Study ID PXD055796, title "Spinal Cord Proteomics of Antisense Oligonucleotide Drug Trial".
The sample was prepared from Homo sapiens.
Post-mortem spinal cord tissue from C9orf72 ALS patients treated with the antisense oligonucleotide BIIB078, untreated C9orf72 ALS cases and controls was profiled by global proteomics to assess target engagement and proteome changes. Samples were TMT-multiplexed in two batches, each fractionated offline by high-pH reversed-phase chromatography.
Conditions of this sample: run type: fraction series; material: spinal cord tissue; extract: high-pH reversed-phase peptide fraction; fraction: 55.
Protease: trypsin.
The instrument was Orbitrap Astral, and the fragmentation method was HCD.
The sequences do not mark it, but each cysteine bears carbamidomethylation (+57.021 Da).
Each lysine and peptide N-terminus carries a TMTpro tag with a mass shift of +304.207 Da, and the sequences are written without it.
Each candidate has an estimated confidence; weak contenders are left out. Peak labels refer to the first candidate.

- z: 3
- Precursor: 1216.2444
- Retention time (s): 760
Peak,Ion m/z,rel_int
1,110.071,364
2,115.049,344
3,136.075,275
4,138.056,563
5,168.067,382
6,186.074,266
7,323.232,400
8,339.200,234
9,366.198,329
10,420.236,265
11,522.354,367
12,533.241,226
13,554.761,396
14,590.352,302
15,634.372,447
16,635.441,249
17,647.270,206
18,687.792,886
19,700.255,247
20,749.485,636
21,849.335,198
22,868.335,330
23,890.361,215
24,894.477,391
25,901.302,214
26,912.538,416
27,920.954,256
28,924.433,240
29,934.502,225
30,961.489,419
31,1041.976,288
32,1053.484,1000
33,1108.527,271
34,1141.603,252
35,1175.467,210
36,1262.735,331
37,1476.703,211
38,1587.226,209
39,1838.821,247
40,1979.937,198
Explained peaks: 136.075 is imm(Y) | 522.354 is y2 | 634.372 is b3 | 635.441 is y3 | 749.485 is y4 | 912.538 is y5 | 961.489 is b6 | 1108.527 is b7 | 1141.603 is y7
Shortlist:
1) TLDPDDM(+15.99)VYCGIYDNALDNDNYNLAK (90%)
Formula: C145[13C]14H242N34[15N]4O55S2
Calculated monoisotopic mass: 3645.7100 Da
Mass error: +0.4 ppm
Share of listed intensity explained: 25%
Source protein: Glycogen debranching enzyme (AGL, P35573)
Position in protein: 1416-1441
Taxon: Homo sapiens
Residues whose order the peaks leave open: T1-D3, P4-D6, V8-N19, D20-N21, A25-K26